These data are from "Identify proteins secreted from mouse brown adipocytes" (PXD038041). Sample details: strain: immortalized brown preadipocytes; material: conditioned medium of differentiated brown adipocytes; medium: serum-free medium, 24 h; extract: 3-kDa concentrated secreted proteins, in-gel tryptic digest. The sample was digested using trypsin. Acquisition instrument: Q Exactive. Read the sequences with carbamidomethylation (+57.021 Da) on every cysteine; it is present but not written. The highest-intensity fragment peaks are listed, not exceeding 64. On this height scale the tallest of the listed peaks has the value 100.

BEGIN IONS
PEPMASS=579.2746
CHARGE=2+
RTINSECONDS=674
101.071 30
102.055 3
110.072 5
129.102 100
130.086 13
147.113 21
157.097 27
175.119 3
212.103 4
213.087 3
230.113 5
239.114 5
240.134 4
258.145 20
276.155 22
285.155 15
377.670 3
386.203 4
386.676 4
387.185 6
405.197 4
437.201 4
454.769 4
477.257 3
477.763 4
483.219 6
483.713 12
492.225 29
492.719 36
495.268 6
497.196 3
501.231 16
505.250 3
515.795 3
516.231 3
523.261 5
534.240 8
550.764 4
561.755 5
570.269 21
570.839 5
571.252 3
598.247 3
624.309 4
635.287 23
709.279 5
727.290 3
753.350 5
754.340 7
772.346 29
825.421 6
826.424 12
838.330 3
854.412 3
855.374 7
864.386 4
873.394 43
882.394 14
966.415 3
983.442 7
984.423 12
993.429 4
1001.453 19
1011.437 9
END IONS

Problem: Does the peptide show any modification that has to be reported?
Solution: None.

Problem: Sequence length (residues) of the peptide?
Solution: It contains 10 residues.

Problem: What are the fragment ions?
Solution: 147.113 -> y1 +K, 276.155 -> y2 +E, 405.197 -> y3 +E, 534.240 -> y4 +E, 635.287 -> y5 +T, 772.346 -> y6 +H, 386.676 -> y6^2+, 873.394 -> y7 +T, 437.201 -> y7^2+, 1001.453 -> y8 +Q, 501.231 -> y8^2+, 550.764 -> y9^2+ +V, 157.097 -> b2 +GV, 285.155 -> b3 +Q, 386.203 -> b4 +T, 523.261 -> b5 +H, 624.309 -> b6 +T, 753.350 -> b7 +E, 882.394 -> b8 +E, 1011.437 -> b9 +E, 130.086 -> y1-NH3, 258.145 -> y2-H2O, 387.185 -> y3-H2O, 516.231 -> y4-H2O, 754.340 -> y6-H2O, 377.670 -> y6-H2O^2+, 983.442 -> y8-H2O, 984.423 -> y8-NH3, 492.225 -> y8-H2O^2+, 492.719 -> y8-NH3^2+, 505.250 -> b5-H2O, 864.386 -> b8-H2O, 993.429 -> b9-H2O, 129.102 -> a2, 495.268 -> a5, 570.269 -> parent-H2O^2+, 212.103 -> QT-H2O internal, 230.113 -> QT internal, 239.114 -> TH internal, 497.196 -> HTEE internal, 101.071 -> imm. Q, 102.055 -> imm. E, 110.072 -> imm. H

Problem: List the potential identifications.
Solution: GVQTHTEEEK (0.99)